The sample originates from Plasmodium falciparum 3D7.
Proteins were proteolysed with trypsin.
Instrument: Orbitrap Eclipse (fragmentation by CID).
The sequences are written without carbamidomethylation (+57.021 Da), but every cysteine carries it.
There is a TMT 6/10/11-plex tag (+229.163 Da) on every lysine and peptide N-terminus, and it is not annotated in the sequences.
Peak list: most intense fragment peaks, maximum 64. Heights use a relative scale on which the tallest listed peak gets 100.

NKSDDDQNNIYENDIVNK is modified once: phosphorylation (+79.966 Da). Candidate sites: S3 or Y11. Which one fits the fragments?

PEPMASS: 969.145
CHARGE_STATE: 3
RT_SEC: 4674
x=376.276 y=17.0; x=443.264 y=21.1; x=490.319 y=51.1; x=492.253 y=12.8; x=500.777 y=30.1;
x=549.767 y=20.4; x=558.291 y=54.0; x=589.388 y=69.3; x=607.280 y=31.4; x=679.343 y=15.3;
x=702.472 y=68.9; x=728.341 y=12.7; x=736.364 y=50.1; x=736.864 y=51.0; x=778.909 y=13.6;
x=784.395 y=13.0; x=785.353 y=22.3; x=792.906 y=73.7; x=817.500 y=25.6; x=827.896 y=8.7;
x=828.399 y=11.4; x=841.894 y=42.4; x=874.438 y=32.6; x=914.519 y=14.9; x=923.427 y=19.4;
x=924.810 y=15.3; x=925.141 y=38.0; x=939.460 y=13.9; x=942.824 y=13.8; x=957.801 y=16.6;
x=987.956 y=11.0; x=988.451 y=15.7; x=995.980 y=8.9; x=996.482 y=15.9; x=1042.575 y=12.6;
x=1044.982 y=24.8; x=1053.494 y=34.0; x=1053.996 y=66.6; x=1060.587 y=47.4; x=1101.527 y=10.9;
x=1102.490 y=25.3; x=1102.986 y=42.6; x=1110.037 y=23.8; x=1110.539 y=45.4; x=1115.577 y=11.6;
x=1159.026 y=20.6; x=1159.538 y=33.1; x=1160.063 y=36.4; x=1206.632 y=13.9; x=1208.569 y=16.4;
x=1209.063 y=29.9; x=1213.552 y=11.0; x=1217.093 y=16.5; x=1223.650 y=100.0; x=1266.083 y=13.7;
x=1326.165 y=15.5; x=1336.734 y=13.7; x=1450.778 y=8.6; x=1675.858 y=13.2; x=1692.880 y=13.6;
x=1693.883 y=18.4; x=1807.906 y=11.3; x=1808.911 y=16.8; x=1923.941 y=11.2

The modification is assigned to S3: NKS(ph)DDDQNNIYENDIVNK. b6^2 at 607.280, b10^2 at 841.894 and y8 at 1223.650 can be explained by S3 but not by Y11.

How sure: confident
Assignments: y1 376.276, b4-H3PO4^2 443.264, y2 490.319, b4^2 492.253, b5-H3PO4^2 500.777, b5^2 549.767, b6-H3PO4^2 558.291, y3 589.388, b6^2 607.280, b8-H3PO4^2 679.343, y4 702.472, b9-H3PO4^2 736.364, b9-H3PO4^2 M+1 736.864, b9^2 785.353, b10-H3PO4^2 792.906, y5 817.500, b10^2 841.894, b11-H3PO4^2 874.438, y6-NH3 914.519, b11^2 923.427, b12^2 987.956, b12^2 M+1 988.451, b13-H3PO4^2 995.980, b13-H3PO4^2 M+1 996.482, y7-H2O 1042.575, b14-H3PO4^2 1053.494, y16-H3PO4^2 1053.996, y7 1060.587, b14^2 1102.490, y16^2 1102.986, b15-H3PO4^2 1110.037, b15-H3PO4^2 M+1 1110.539, b6-H3PO4 1115.577, b15^2 1159.026, b15^2 M+1 1159.538, y8-NH3 1206.632, b16^2 1208.569, b16^2 M+1 1209.063, b6 1213.552, y8 1223.650, y9 1336.734, y10 1450.778, y12-NH3 1675.858, y12 1692.880, y12 M+1 1693.883, y13 1807.906, y13 M+1 1808.911